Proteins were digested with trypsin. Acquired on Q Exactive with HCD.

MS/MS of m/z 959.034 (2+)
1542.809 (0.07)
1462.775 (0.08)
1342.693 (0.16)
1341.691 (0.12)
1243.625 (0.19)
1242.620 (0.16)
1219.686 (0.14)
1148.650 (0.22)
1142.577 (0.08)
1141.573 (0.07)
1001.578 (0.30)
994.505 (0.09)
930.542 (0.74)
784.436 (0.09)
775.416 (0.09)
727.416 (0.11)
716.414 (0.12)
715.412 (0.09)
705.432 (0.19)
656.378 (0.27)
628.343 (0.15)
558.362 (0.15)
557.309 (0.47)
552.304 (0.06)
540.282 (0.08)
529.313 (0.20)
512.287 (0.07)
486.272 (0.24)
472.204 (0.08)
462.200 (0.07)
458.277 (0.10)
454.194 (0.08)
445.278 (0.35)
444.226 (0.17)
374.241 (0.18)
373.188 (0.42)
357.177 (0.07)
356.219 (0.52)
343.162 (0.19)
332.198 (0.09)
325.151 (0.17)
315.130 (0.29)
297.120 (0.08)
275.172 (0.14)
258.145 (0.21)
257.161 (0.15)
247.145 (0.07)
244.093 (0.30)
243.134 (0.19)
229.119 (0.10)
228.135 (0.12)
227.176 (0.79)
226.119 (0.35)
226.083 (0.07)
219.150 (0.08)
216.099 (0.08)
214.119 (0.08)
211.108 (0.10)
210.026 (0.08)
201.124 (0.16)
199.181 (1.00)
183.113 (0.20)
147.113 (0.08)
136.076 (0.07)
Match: LIEVNEAFAPQFIAVQK
Estimated confidence: secure
PTMs: none
Calculated mass: 1916.0407 Da
Cleavages seen: 13 of 16
Observed mass: 1916.053 Da
Order taken from the database: N5-E6, P10-Q11
Labelled peaks:
* 199.181 = a2
* 227.176 = b2
* 930.542 = y8
* 356.219 = b3
* 557.309 = internal-PQFIA
* 373.188 = internal-PQF
* 226.119 = internal-PQ
* 445.278 = y4
* 1001.578 = y9
* 244.093 = internal-NE
* 315.130 = internal-NEA
* 656.378 = internal-PQFIAV
* 486.272 = internal-PQFI
* 1148.650 = y10
* 258.145 = y2-NH3
* 343.162 = internal-EVN
* 705.432 = y6
* 243.134 = internal-IE
* 374.241 = y3
* 325.151 = internal-EVN-H2O
* 444.226 = internal-FAPQ
* 1342.693 = b12-H2O M+1
* 201.124 = internal-EV-CO
* 558.362 = y5
* 257.161 = y2-H2O
* 275.172 = y2
* 1219.686 = y11
* 228.135 = internal-VQ
* 1341.691 = b12-H2O
* 211.108 = internal-EV-H2O
* 229.119 = internal-EV
* 332.198 = internal-FIA
* 147.113 = y1
* 214.119 = internal-VN
* 1462.775 = y13
* 216.099 = internal-NE-CO
* 297.120 = internal-NEA-H2O
* 472.204 = internal-EVNE
* 226.083 = internal-NE-H2O
* 462.200 = internal-NEAF
* 552.304 = b5-NH3